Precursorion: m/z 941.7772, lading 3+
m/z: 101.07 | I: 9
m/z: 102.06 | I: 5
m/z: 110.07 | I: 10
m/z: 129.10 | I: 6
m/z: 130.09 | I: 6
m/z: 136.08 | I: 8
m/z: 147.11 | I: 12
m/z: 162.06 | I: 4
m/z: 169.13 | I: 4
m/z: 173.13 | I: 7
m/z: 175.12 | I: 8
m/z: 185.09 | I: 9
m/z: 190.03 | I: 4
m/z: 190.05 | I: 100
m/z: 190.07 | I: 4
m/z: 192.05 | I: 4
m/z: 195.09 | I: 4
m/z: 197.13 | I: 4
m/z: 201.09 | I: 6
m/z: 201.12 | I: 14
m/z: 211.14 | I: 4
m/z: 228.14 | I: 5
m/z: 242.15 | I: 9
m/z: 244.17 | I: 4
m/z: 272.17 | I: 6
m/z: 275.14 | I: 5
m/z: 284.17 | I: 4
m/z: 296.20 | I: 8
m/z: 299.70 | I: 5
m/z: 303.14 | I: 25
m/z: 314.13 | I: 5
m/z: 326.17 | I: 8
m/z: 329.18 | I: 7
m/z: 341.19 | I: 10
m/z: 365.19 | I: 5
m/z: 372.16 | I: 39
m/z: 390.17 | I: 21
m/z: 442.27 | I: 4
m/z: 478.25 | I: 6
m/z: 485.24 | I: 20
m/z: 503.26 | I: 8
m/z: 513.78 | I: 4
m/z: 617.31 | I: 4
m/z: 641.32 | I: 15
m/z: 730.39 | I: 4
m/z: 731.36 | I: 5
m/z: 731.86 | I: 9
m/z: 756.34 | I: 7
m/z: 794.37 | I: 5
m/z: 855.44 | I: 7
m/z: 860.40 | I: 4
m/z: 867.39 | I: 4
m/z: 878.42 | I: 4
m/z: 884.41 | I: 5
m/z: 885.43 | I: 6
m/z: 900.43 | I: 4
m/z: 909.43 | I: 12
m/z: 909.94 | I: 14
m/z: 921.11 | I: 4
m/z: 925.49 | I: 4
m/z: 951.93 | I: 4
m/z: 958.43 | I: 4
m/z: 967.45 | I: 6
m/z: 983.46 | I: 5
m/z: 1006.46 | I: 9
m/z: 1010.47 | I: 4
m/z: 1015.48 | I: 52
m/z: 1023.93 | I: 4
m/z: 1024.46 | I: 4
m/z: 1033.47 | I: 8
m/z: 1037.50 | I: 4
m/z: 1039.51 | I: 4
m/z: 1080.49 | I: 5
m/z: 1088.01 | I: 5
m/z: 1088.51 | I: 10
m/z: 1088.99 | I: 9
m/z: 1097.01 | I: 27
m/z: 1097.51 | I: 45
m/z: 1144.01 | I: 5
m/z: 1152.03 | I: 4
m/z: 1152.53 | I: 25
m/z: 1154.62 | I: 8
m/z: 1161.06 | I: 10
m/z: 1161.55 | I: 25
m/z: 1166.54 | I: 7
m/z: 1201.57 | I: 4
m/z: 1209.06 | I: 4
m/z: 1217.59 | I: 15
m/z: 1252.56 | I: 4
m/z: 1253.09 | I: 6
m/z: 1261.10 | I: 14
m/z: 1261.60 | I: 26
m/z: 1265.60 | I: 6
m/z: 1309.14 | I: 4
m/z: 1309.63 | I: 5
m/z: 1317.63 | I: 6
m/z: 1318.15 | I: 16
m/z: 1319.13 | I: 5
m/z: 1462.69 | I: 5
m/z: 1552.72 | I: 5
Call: (ac)-M(ox)LSLQYPDVYRDETAVQDYHGHK, confident, 99%
Mods: acetylation on the N-terminus and oxidation on M1; Chemical formula: C124H183N33O41S; Mass error: +4.5 ppm; Explained intensity: 69%; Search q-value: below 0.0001; Organism: Homo sapiens; Precursor neutral mass: 2822.310 Da; Stretches of unproven order: P7-D8, V9-A15
Ions assigned:
101.07	imm(Q)
102.06	imm(E)
110.07	imm(H)
129.10	y1-H2O
130.09	y1-NH3
136.08	imm(Y)
147.11	y1
162.06	a1
173.13	LS-CO internal
190.05	b1
195.09	HG internal
201.12	LS internal
228.14	VQ internal
242.15	LQ internal
275.14	a2
284.17	y2
303.14	b2
326.17	b3-CH4SO
329.18	SLQ internal
341.19	y3
372.16	b3-H2O
390.17	b3
442.27	LSLQ internal
478.25	y4
485.24	b4-H2O
503.26	b4
641.32	y5
756.34	y6
794.37	b6
867.39	y7-NH3
884.41	y7
900.43	y15-H2O(2+)
909.43	y15(2+)
958.43	y16-NH3(2+)
983.46	y8
1006.46	b8
1015.48	y17(2+)
1037.50	y9-NH3
1088.01	y18-H2O(2+)
1088.51	b9-NH3
1097.01	y18(2+)
1097.51	y18(2+) isotope
1152.03	y19-H2O(2+)
1152.53	y19-NH3(2+)
1209.06	y20-NH3(2+)
1217.59	y20(2+)
1252.56	y21-NH3(2+)
1261.10	y21(2+)
1261.60	y21(2+) isotope
1309.14	y22-NH3(2+)
1317.63	y22(2+)

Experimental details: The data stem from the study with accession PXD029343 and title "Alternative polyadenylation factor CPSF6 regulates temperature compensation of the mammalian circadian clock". Biological source: Homo sapiens. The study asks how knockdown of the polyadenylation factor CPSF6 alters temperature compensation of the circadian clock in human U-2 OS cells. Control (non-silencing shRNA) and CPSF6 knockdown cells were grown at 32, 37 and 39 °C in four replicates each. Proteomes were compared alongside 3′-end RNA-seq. The enzyme used for digestion was trypsin. Which instrument and fragmentation? Q Exactive HF and HCD.